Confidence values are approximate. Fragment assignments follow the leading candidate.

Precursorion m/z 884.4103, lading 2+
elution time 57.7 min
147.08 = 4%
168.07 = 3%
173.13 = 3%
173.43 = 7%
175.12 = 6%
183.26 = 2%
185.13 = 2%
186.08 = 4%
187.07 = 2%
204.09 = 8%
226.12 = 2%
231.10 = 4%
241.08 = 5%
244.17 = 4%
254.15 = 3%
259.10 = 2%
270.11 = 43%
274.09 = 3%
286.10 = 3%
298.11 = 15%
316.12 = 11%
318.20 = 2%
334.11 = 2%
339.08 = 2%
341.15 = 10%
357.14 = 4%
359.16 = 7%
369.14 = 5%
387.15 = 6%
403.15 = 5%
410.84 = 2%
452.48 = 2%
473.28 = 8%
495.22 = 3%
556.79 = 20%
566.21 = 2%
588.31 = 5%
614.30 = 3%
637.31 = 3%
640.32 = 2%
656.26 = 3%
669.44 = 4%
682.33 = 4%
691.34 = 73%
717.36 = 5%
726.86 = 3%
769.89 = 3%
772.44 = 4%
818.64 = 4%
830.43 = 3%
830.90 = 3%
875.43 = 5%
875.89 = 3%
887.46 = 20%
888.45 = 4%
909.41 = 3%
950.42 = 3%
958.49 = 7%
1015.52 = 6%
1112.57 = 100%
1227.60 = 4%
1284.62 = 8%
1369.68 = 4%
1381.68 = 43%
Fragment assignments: 175.12: y1; 185.13: int LA; 187.07: int EG; 226.12: int GAP; 231.10: a2; 241.08: b2-H2O; 259.10: b2; 270.11: int PGD; 298.11: b3-H2O; 316.12: b3; 341.15: int APGD; 359.16: a4; 369.14: b4-H2O; 387.15: b4; 473.28: y4; 495.22: int PGDPGA; 556.79: y11++; 588.31: y5; 614.30: y12++; 656.26: b7; 682.33: y14-H2O++; 691.34: y14++; 717.36: y6; 726.86: y15++; 875.89: precursor-NH3++; 887.46: y8; 888.45: y8 M+1; 958.49: y9; 1015.52: y10; 1112.57: y11; 1227.60: y12; 1284.62: y13; 1381.68: y14
Best candidate: EEGAPGDPGAGLEDNLAR
Estimated confidence: 99%
Next best: n/a
Modified residues: none
Calculated monoisotopic mass: 1766.8071 Da
Precursor error: -0.6 ppm
Explained intensity: 81%
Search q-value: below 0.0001
Neutral mass: 1766.806 Da
Order not shown by the fragments: G11-L12, N15-A17

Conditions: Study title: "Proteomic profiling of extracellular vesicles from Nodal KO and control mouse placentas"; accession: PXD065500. Sample: Mus musculus. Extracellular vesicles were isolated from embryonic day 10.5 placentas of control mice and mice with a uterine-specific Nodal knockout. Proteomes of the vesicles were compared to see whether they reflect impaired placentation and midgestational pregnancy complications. The sample: material: placental extracellular vesicles; time: embryonic day 10.5; extract: size exclusion chromatography EVs, gel band. The protease used was trypsin. Spectra from Orbitrap Fusion.